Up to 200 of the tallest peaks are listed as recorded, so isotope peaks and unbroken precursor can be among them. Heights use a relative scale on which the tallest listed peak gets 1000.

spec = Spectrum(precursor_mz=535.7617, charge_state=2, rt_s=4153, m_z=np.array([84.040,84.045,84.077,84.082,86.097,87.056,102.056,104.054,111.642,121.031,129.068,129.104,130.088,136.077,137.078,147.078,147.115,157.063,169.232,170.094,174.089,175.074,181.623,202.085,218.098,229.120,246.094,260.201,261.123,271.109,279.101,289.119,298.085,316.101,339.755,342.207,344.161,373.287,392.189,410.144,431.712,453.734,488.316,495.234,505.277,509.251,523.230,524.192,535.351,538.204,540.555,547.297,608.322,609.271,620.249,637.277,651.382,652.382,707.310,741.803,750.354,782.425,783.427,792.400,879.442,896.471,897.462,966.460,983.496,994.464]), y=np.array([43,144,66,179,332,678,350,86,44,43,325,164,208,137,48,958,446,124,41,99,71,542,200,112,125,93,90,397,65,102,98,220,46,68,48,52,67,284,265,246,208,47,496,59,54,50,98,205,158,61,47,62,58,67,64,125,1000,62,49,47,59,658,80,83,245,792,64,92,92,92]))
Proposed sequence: SSNMYDLLK, probability 99%
Modifications: none | Precursor mass error: -2.4 ppm | Matched intensity: 76% | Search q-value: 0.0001 | Precursor neutral mass: 1069.509 Da | Cleavage: one end was not made by the enzyme | Residues whose order the peaks leave open: none
Peak assignments:
imm. K-NH3	84.082
imm. L/I	86.097
imm. N	87.056
imm. M	104.054
y1-H2O	129.104
y1-NH3	130.088
imm. Y	136.077
a2	147.078
y1	147.115
b2-H2O	157.063
int. SN-CO	174.089
b2	175.074
int. SN	202.085
int. NM-CO	218.098
int. DL	229.120
int. NM	246.094
y2	260.201
a3	261.123
b3-H2O	271.109
int. YD	279.101
b3	289.119
int. DLL	342.207
y3	373.287
int. YDL	392.189
int. MYD	410.144
y4	488.316
int. YDLL	505.277
int. MYDL	523.230
int. NMYD	524.192
y5	651.382
y5 isotope	652.382
y6	782.425
y6 isotope	783.427
y7-NH3	879.442
y7	896.471
y8	983.496

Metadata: Sample species: Arabidopsis thaliana. Sample conditions: genotype: DCS1 overexpression (YFP tag); treatment: immunoprecipitation bait DCS1 (YFP tag). The protease used was trypsin. Acquisition: HCD on Orbitrap Fusion.